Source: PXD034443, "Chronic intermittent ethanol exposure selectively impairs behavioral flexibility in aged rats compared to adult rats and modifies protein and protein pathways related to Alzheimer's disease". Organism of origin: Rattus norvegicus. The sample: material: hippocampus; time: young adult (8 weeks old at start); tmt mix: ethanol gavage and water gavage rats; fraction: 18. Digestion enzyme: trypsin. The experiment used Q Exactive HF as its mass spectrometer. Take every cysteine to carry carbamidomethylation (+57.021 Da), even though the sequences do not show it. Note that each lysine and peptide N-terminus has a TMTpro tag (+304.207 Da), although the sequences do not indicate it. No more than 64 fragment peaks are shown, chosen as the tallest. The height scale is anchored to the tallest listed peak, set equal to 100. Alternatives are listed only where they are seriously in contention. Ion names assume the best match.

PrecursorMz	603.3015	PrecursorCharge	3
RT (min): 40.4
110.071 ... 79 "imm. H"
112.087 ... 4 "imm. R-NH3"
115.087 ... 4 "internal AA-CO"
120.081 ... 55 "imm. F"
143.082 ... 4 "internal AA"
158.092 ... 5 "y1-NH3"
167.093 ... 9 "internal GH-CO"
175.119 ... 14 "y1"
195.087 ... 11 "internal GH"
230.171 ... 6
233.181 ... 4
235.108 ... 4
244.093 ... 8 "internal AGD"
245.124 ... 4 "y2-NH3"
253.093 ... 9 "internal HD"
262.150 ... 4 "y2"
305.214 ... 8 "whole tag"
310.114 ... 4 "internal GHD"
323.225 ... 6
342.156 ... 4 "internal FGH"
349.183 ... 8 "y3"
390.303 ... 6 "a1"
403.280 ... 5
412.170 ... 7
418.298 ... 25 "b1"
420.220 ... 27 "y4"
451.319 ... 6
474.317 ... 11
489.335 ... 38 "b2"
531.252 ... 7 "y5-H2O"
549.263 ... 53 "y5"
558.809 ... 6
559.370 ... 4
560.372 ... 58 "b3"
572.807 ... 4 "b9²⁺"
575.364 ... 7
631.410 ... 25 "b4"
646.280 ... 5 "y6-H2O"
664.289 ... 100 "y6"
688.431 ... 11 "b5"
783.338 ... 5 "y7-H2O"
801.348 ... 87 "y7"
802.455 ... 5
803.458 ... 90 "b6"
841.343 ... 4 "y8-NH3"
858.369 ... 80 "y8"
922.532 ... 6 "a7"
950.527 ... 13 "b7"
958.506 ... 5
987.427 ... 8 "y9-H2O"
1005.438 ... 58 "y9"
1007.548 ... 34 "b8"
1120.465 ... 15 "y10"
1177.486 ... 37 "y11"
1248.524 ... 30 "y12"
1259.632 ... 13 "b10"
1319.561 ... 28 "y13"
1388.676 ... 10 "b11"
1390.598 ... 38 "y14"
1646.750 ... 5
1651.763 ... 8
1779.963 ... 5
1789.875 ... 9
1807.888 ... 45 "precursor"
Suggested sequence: LAAAGDFGHDEASSR
Estimated probability: 99%
Mods: only the fixed ones; Molecular formula: C70[13C]7H119N21[15N]2O27; Explained intensity: 92%; Bond coverage: 14 of 14; From protein: Spectrin, beta, non-erythrocytic 4 (Sptbn4, A0A0G2K677); Position in protein: 839-853; Organism: Rattus norvegicus; Stretches of unproven order: none